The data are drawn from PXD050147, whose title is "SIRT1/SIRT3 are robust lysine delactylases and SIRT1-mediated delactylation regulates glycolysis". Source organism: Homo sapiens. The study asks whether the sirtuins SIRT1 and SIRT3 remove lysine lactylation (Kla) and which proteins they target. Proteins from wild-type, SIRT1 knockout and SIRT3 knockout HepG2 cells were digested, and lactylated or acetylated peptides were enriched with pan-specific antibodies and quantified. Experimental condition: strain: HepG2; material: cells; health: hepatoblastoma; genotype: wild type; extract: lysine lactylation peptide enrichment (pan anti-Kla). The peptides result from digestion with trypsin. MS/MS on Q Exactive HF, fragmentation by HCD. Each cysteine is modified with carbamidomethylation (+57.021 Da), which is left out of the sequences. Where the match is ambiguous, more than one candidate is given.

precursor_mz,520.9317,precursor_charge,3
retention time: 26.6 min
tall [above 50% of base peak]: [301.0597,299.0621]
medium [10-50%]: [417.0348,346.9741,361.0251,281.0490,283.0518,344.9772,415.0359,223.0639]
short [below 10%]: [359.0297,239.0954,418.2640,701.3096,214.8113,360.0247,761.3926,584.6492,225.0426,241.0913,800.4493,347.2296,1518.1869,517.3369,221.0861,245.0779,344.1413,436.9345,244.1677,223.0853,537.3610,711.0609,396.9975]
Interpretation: KGDEVDGVDEVAK(lac)K [very low, 25%]; or KGDEVDGVDEVAKK(lac) [very low, 15%]
Same sequence; the site is what is uncertain.
Neutral mass: 1559.773 Da
Fragment matches (top candidate): 418.26 y(3), 701.31 b(7), 761.39 y(6), 347.23 y(2), 517.34 y(4)